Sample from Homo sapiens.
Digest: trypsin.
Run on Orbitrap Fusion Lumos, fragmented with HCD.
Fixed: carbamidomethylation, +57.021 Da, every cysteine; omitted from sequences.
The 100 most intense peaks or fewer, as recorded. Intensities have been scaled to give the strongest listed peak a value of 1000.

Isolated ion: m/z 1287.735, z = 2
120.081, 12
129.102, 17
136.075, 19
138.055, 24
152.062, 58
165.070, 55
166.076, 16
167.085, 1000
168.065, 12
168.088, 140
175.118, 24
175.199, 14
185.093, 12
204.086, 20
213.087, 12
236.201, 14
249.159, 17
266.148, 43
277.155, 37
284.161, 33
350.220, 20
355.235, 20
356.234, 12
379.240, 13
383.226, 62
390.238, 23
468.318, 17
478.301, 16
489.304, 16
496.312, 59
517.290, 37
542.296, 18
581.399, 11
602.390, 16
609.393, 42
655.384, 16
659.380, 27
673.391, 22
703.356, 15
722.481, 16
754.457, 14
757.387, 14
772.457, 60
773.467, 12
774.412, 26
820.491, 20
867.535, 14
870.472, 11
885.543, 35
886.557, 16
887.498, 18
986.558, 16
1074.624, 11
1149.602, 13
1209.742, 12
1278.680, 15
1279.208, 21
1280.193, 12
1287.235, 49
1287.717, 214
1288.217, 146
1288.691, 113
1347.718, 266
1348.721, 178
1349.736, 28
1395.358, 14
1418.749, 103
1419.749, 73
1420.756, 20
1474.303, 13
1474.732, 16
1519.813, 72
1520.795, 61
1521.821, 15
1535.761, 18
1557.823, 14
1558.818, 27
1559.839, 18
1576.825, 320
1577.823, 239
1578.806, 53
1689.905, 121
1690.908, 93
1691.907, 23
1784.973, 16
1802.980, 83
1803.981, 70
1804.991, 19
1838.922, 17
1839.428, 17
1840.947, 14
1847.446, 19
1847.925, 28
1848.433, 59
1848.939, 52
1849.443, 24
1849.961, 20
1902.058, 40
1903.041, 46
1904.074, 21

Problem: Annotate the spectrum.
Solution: 175.118 y_1 +R, 517.290 y_4 +GVW, 703.356 y_5 +W, 774.412 y_6 +A, 887.498 y_7 +L, 986.558 y_8 +V, 1149.602 y_9 +Y, 1347.718 y_11 +PT, 1418.749 y_12 +A, 1519.813 y_13 +T, 1576.825 y_14 +G, 1689.905 y_15 +L, 1802.980 y_16 +L, 1902.058 y_17 +V, 277.155 b_2 +YL, 390.238 b_3 +L, 673.391 b_6 +PSV, 772.457 b_7 +V, 885.543 b_8 +L, 757.387 y_6-NH3, 870.472 y_7-NH3, 1558.818 y_14-H2O, 1784.973 y_16-H2O, 655.384 b_6-H2O, 754.457 b_7-H2O, 867.535 b_8-H2O, 1209.742 b_12-H2O, 249.159 a_2, 1279.208 prec-NH3++, 185.093 PS internal, 266.148 PSV-H2O internal, 284.161 PSV internal, 383.226 PSVV internal, 496.312 PSVVL internal, 609.393 PSVVLL internal, 136.075 immonium Y, 773.467 b_7 isotope, 1348.721 y_11 isotope, 1419.749 y_12 isotope, 1420.756 y_12 2nd isotope, 1577.823 y_14 isotope, 1690.908 y_15 isotope, 1691.907 y_15 2nd isotope, 1803.981 y_16 isotope, 1804.991 y_16 2nd isotope

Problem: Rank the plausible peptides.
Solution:
1) YLLPSVVLLGTAPTYVLAWGVWR: 90%

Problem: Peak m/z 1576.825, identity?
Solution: The peak at m/z 1576.825 comes from y_14, that is, the last 14 residues (GTAPTYVLAWGVWR), charge 1+.

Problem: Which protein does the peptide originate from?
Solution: 1-acyl-sn-glycerol-3-phosphate acyltransferase epsilon (AGPAT5, Q9NUQ2), residues 14 to 36.